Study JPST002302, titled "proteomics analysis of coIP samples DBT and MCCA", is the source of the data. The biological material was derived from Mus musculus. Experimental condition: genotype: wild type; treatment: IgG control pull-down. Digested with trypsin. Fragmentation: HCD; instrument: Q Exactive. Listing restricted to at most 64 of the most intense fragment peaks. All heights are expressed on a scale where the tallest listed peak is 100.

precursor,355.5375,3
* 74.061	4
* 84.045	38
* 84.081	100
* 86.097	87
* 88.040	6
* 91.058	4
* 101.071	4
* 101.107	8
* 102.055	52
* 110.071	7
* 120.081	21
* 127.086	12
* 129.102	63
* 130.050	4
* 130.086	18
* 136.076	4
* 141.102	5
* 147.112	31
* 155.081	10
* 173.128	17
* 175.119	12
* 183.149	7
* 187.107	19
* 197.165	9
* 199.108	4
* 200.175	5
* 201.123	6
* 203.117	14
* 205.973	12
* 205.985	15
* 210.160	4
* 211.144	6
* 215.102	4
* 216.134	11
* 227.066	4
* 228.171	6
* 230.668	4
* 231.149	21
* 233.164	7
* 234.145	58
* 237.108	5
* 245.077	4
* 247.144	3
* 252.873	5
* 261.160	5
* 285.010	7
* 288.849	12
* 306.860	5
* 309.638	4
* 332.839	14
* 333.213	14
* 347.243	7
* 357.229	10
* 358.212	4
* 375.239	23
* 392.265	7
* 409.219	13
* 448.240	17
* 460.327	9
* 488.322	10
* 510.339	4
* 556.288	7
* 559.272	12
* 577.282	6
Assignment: KVFIEDVSK
Reliability: 99%
Mods: none | Formula: C49H81N11O15 | Monoisotopic mass: 1063.5914 Da | Intensity explained: 68% | Cleavages seen: 7 of 8 | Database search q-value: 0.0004 | Neutral mass: 1063.591 Da
Peak assignments: 74.061 is y1^2, 84.045 is imm(E-18), 84.081 is imm(K-17), 86.097 is imm(L/I), 88.040 is imm(D), 101.107 is a1, 102.055 is imm(E), 120.081 is imm(F), 129.102 is y1-18, 130.086 is y1-17, 147.112 is y1, 200.175 is a2, 210.160 is b2-18, 211.144 is b2-17, 216.134 is y2-18, 228.171 is b2, 234.145 is y2, 333.213 is y3, 347.243 is a3, 357.229 is b3-18, 358.212 is b3-17, 375.239 is b3, 448.240 is y4, 460.327 is a4, 488.322 is b4, 559.272 is y5-18, 577.282 is y5